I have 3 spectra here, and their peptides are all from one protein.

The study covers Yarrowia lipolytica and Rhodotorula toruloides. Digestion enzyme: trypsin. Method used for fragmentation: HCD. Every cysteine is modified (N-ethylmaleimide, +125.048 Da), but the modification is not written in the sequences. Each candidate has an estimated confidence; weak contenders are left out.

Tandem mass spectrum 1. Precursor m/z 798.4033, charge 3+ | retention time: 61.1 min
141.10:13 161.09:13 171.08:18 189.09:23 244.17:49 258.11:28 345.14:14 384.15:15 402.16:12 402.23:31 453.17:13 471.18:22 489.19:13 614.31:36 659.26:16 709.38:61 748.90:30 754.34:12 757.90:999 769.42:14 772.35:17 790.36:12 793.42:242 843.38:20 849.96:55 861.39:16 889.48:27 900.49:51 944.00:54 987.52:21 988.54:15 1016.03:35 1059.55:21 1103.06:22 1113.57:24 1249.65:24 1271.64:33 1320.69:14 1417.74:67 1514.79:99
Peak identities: 161.09 = a2; 171.08 = b2-18; 189.09 = b2; 244.17 = y2; 258.11 = b3-18; 345.14 = b4-18; 402.16 = b5-18; 402.23 = y4; 489.19 = b6-18; 614.31 = y6; 709.38 = y14(2+); 748.90 = y15-18(2+); 757.90 = y15(2+); 790.36 = b9-18; 793.42 = y16(2+); 849.96 = y17(2+); 861.39 = b10-18; 889.48 = y8; 900.49 = y18(2+); 944.00 = y19(2+); 987.52 = y20(2+); 988.54 = y9; 1016.03 = y21(2+); 1059.55 = y22(2+); 1103.06 = y23(2+); 1249.65 = y12; 1320.69 = y13; 1417.74 = y14; 1514.79 = y15
Interpretation: STSSGSSTLAPPAGGFVFKPDSAPK (confidence 99%)

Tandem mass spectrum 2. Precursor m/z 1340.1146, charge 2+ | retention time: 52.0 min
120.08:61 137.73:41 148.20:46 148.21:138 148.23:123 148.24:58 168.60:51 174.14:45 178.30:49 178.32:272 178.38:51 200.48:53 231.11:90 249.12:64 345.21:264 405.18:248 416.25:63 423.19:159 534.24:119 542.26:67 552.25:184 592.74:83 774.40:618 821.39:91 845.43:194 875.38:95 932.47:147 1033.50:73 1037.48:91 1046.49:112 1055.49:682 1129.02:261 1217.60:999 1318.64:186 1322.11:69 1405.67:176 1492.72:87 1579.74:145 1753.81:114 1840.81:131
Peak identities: 120.08 = imm(F); 231.11 = int. FT-18; 249.12 = int. FT; 345.21 = y3; 405.18 = b4-18; 416.25 = y4; 423.19 = b4; 552.25 = b5-18; 774.40 = y8; 821.39 = b8-18; 845.43 = y9; 932.47 = y10; 1046.49 = y23-18(2+); 1055.49 = y23(2+); 1129.02 = y24(2+); 1217.60 = y13; 1318.64 = y14; 1405.67 = y15; 1492.72 = y16; 1579.74 = y17; 1753.81 = y19; 1840.81 = y20
Interpretation: SSFTFPTASSSSSSTPSTSAPSSSAPTK (confidence 99%)

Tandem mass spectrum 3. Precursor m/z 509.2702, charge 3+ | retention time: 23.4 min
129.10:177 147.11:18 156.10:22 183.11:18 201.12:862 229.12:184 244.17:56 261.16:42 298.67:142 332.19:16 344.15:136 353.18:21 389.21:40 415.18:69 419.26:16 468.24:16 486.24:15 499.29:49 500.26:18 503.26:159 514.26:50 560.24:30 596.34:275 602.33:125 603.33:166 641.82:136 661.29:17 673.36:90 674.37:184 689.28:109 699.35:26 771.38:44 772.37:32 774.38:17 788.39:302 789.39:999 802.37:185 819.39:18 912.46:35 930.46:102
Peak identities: 129.10 = y1-18; 147.11 = y1; 244.17 = y2; 298.67 = y6(2+); 353.18 = int. PPSA; 419.26 = y8(2+); 499.29 = y5; 514.26 = b9(2+); 560.24 = b5; 596.34 = y6; 641.82 = b12(2+); 661.29 = a6; 689.28 = b6; 774.38 = a7; 802.37 = b7; 912.46 = b8-18; 930.46 = b8
Interpretation: SSNRDELKPPSAPK (confidence 99%)
Probable second peptide in the scan: DIDAVNGAGGK/2 at m/z 508.75, with 229.12 = b2; 261.16 = y3; 332.19 = y4; 344.15 = b3; 389.21 = y5; 415.18 = b4; 503.26 = y6; 602.33 = y7; 673.36 = y8; 788.39 = y9

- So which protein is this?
  BY PROTMAP: gi|472582241|gb|EMS19937.1| RanBP1 domain containing protein [Rhodosporidium toruloides NP11] gi|647399656|emb|CDR44554.1| RHTO0S09e06150g1_1 [Rhodosporidium toruloides] (FGENESH: predicted gene_11.90, A0A0K3CLA5, Rhodotorula toruloides).

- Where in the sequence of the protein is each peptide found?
  STSSGSSTLAPPAGGFVFKPDSAPK (334-358), SSFTFPTASSSSSSTPSTSAPSSSAPTK (362-389), SSNRDELKPPSAPK (390-403).

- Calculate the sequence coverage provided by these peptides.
  Coverage 8% (67/825 residues).